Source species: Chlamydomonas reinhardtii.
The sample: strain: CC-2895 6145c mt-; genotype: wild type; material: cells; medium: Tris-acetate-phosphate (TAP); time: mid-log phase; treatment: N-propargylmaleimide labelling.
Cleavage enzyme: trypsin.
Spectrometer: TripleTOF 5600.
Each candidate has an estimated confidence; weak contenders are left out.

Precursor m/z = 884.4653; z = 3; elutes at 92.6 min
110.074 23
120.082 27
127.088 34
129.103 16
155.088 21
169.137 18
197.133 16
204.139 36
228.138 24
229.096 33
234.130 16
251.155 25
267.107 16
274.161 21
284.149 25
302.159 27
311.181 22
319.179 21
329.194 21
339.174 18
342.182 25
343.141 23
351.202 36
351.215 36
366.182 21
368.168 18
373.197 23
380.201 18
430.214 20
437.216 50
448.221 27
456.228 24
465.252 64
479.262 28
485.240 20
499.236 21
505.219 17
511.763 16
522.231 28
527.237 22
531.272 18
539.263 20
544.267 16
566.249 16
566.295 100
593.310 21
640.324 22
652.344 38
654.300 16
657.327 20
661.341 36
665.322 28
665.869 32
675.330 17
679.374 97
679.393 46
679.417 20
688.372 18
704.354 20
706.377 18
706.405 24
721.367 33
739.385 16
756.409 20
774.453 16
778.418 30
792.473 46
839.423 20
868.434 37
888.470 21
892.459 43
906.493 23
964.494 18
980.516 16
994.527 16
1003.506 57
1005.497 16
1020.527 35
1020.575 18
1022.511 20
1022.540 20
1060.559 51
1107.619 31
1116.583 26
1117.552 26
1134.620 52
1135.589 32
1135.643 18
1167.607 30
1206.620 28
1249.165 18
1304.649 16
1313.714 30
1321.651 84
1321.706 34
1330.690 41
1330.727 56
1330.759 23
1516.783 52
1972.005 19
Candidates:
1. GPFQNLVEHLADPVNNNILTNFGK - 99%
PTMs: none; Calculated monoisotopic mass: 2650.3503 Da; Protein match: Chlorophyll a-b binding protein, chloroplastic (LhcI-2, Q75VY9); Order taken from the database: G1-P2, F3-Q4, N5-L6, E8-H9, P13-N15, G23-K24
Interpreted peaks: 110.074 = H immonium, 120.082 = F immonium, 127.088 = a(2), 129.103 = y(1)-H2O, 204.139 = y(2), 229.096 = internal NN, 274.161 = a(3), 342.182 = internal NNI, 343.141 = internal NNN, 351.202 = y(3), 366.182 = internal VEH, 430.214 = b(4), 437.216 = internal HLAD, 448.221 = y(4)-NH3, 465.252 = y(4), 479.262 = internal LVEH, 511.763 = b(9)++, 527.237 = b(5)-NH3, 539.263 = internal PVNNN, 566.295 = y(5), 640.324 = b(6)-NH3, 652.344 = internal PVNNNI, 657.327 = b(6), 661.341 = b(12)++, 665.869 = y(12)++, 679.374 = y(6), 739.385 = b(7)-NH3, 756.409 = b(7), 774.453 = y(7)-H2O, 792.473 = y(7), 868.434 = b(8)-NH3, 906.493 = y(8), 1003.506 = y(9)-NH3, 1005.497 = b(9)-NH3, 1020.527 = y(9), 1022.511 = b(9), 1116.583 = y(10)-H2O, 1117.552 = y(10)-NH3, 1135.589 = b(10), 1206.620 = b(11), 1249.165 = y(22)++, 1304.649 = b(12)-NH3, 1313.714 = y(12)-NH3, 1321.651 = b(12), 1330.727 = y(12), 1516.783 = y(14)